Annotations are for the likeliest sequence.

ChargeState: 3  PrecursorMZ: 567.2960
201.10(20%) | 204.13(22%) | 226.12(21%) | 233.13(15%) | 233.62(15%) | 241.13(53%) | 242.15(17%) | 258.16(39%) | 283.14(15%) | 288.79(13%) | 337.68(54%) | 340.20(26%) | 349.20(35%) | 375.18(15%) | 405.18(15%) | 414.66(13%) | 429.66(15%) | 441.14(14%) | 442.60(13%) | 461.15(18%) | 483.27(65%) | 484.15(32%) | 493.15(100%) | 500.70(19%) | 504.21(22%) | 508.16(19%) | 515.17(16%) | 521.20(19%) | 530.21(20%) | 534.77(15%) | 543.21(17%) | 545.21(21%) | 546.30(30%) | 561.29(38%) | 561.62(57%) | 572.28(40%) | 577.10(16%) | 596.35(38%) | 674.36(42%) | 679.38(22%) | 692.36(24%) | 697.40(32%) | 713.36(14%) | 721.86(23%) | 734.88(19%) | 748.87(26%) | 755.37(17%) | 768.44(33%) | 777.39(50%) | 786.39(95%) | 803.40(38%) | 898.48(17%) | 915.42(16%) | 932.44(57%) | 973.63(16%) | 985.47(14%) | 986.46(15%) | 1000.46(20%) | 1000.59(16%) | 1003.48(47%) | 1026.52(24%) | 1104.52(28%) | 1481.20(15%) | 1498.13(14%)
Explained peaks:
y(2) 204.13
y(6) 674.36
y(6)^2 337.68
y(7) 803.40
y(8) 932.44
y(9) 1003.48
y(10) 1104.52
y(13)^2 721.86
b(2) 258.16
b(4) 483.27
b(5) 596.35
b(6) 697.40
b(6)^2 349.20
b(7) 768.44
b(9) 1026.52
b(13)^2 748.87
b(14)^2 777.39
y(8)-NH3 915.42
y(9)-H2O 985.47
y(9)-NH3 986.46
y(13)-NH3^2 713.36
b(2)-NH3 241.13
b(4)-H2O^2 233.13
b(4)-NH3^2 233.62
b(6)-H2O 679.38
b(6)-H2O^2 340.20
prec-H2O^3 561.29
prec-NH3^3 561.62
internal-PQ 226.12
internal-QL 242.15
Peptide call: TRPQLTAEEARENGK [high]
Mass error: +0.7 ppm | Bond coverage: 9 of 14 | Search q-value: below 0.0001 | From protein: Tyrosine--tRNA ligase (tyrS, Q8KEW9) | Organism: Chlorobaculum tepidum | Precursor neutral mass: 1698.866 Da

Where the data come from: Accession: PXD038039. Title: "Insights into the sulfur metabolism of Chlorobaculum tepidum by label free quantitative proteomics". Organism: Chlorobaculum tepidum TLS. Recorded for this sample: material: whole cell lysate; time: 40 hours post incubation. Digestion was done with trypsin. Acquired with HCD fragmentation.